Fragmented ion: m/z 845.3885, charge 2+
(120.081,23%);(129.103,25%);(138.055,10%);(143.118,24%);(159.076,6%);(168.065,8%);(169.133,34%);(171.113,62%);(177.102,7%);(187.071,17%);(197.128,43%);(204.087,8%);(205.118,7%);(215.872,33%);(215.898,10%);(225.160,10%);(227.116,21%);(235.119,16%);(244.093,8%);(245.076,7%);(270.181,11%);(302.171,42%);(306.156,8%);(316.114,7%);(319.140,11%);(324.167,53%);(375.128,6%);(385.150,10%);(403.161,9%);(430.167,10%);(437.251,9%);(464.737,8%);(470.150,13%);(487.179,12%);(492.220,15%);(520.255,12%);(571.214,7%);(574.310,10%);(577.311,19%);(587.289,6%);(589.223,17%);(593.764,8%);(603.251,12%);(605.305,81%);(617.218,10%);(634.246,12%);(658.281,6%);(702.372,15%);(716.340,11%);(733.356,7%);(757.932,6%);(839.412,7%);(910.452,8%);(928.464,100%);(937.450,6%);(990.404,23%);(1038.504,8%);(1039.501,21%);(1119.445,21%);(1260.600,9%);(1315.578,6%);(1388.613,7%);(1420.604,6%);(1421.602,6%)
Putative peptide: ADENGFQPEGAHLPHA
Probability correct: 99%
Other candidates: none found
Modified residues: none | Error: +4.8 ppm | Matched intensity: 46% | Bonds covered: 11 of 15 | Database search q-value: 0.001 | Measured neutral mass: 1688.762 Da
Annotated peaks: 120.08 -> F immonium; 159.08 -> a2; 187.07 -> b2; 227.12 -> y2; 306.16 -> y3-H2O; 316.11 -> b3; 319.14 -> NGF internal; 324.17 -> y3; 437.25 -> y4; 464.74 -> y9²⁺; 470.15 -> b5-NH3; 487.18 -> b5; 492.22 -> PEGAH internal; 520.26 -> y10-NH3²⁺; 574.31 -> y5; 605.31 -> PEGAHL internal; 617.22 -> b6-NH3; 634.25 -> b6; 702.37 -> y7; 910.45 -> y9-H2O; 928.46 -> y9; 1038.50 -> y10-H2O; 1039.50 -> y10-NH3; 1260.60 -> y12

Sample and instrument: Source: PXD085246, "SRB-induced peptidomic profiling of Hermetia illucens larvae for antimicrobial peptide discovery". Sample organism: Hermetia illucens. Recorded for this sample: material: whole larvae; time: fifth-instar larvae, 24 h after challenge; treatment: untreated control; extract: 8 M urea lysate, ultrafiltration filtrate (peptides). The peptides under study were measured in the absence of a protease digestion step. Setup: Q Exactive HF-X, HCD.